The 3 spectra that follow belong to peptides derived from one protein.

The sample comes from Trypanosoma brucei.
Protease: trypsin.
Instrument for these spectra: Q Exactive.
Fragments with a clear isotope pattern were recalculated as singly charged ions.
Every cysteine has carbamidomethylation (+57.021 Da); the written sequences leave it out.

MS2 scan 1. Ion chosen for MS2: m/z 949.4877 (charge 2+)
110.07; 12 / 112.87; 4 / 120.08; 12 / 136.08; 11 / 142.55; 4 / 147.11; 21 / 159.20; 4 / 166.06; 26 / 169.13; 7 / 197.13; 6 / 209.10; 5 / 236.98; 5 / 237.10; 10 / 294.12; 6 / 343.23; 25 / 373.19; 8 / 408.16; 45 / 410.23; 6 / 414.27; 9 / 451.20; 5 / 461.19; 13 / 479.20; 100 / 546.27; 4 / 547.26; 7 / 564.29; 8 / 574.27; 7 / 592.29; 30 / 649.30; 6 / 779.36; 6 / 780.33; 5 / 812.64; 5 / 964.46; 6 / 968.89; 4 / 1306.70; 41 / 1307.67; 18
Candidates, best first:
- [Formyl]-HAGNALPFQEFMIAPVK	90%
Matched peaks:
ion	m/z
imm(H)	110.07
imm(F)	120.08
y1	147.11
b1	166.06
int(PV-CO)	169.13
int(PV)	197.13
a2	209.10
b2	237.10
b3	294.12
y3	343.23
int(PFQ)	373.19
b4	408.16
y4	414.27
a5	451.20
b5-H2O	461.19
b5	479.20
b10++	547.26
a6	564.29
b6-H2O	574.27
b6	592.29
int(PFQEF)	649.30
int(PFQEFM)	780.33
b9	964.46
y11	1306.70

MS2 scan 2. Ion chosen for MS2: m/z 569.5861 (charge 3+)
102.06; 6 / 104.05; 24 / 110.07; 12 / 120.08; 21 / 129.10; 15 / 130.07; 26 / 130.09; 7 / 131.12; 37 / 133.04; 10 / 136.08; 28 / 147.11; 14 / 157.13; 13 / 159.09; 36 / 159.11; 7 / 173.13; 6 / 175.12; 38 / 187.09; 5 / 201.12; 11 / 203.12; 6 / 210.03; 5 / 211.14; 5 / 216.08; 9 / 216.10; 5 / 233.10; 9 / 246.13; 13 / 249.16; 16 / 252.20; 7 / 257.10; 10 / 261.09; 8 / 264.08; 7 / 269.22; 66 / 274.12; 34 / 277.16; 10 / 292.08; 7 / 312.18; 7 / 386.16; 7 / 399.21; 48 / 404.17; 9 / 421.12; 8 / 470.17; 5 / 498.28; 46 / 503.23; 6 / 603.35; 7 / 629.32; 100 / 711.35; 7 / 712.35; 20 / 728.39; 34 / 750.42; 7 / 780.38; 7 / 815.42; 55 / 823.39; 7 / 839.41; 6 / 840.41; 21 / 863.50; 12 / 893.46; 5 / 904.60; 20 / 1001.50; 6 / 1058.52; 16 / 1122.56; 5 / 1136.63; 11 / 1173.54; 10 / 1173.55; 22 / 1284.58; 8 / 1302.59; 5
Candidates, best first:
- LCMEN[Deamidated]GWSVMVSHR	99%
Matched peaks:
ion	m/z
imm(E)	102.06
imm(M)	104.05
imm(H)	110.07
imm(C(cam))	133.04
imm(W)	159.09
y1	175.12
int(ME-CO)	233.10
a2	246.13
int(ME)	261.09
int(CM-CO)	264.08
b2	274.12
int(CM)	292.08
y2	312.18
y3	399.21
int(CME)	421.12
y4	498.28
y5	629.32
y6	728.39
y7	815.42
y8	1001.50
y9	1058.52
y10	1173.55
y11-H2O	1284.58
y11	1302.59

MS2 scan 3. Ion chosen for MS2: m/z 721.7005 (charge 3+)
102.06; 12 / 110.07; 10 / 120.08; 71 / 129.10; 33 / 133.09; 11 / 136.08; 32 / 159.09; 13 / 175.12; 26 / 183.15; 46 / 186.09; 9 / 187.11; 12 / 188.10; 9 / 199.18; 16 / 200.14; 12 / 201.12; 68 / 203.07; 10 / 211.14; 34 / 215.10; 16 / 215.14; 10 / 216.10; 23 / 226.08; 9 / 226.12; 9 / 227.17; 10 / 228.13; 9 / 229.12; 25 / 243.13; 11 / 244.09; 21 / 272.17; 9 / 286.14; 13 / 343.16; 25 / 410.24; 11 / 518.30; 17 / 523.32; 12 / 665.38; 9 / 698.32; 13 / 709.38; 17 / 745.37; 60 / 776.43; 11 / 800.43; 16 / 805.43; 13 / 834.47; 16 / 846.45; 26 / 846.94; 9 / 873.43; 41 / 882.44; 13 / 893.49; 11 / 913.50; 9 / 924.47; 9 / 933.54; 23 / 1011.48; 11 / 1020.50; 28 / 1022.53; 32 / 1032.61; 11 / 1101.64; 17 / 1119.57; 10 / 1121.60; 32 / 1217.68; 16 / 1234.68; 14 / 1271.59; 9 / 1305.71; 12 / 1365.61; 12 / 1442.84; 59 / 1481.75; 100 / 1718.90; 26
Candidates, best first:
- DINEPLPILM[Oxidation]EAIEEAGHR	85%
Matched peaks:
ion	m/z
imm(E)	102.06
imm(H)	110.07
y1	175.12
a2	201.12
b2	229.12
b3	343.16
y6	698.32
y15++	846.45
y8	882.44
y9	1011.48
y11	1271.59
y13	1481.75
Probably mixed in: SDLEANVEALVEESNFLKR (3+), giving b2 203.07, y7 893.49, y8 1022.53, y9 1121.60, y10 1234.68, y11 1305.71, y15 1718.90

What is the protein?
phosphopyruvate hydratase (Tb10.70.4740, Q38BV6).

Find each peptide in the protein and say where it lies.
HAGNALPFQEFMIAPVK (156-172), DINEPLPILMEAIEEAGHR (217-235), LCMENGWSVMVSHR (359-372).

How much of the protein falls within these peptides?
The covered part amounts to 50 of 429 residues (12%).